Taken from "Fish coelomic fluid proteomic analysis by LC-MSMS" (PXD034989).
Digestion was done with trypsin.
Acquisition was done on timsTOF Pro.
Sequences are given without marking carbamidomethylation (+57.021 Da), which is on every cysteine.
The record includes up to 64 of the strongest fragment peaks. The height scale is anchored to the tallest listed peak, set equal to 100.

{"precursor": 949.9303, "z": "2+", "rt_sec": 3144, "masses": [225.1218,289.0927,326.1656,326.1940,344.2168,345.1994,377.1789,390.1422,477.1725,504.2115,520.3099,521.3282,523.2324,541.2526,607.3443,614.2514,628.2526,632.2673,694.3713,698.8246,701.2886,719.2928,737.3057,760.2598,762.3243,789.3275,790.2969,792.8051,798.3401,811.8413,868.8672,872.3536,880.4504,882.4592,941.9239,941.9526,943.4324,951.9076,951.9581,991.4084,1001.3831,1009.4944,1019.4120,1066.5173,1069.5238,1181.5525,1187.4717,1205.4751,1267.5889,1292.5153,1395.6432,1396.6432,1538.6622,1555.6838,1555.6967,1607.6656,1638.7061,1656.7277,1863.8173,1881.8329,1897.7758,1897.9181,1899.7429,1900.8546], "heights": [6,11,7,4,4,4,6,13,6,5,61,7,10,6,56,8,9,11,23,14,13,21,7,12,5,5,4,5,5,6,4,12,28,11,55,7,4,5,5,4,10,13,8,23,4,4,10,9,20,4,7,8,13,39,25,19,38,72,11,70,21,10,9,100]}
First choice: EITCQSNGEWSSPLYK - near certain, 99%
Theoretical neutral mass: 1897.8516 Da
Mass error: -2.9 ppm
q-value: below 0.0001
Measured neutral mass: 1897.846 Da
Order taken from the database: E1-I2, P13-K16
Annotated peaks:
y4 520.3099
y5 607.3443
y6 694.3713
y7 880.4504
y8 1009.4944
y9 1066.5173
y11 1267.5889
y12 1395.6432
y13 1555.6838
y14 1656.7277
b4 504.2115
b5 632.2673
b6 719.2928
b9 1019.4120
b10 1205.4751
b11 1292.5153
y13-NH3 1538.6622
y14-H2O 1638.7061
b2-H2O 225.1218
b3-H2O 326.1656
b5-H2O 614.2514
b6-H2O 701.2886
b8-H2O 872.3536
b9-H2O 1001.3831
b10-H2O 1187.4717
a9 991.4084
int CQ 289.0927
int TCQ 390.1422
int TCQS 477.1725
y12 isotope 1396.6432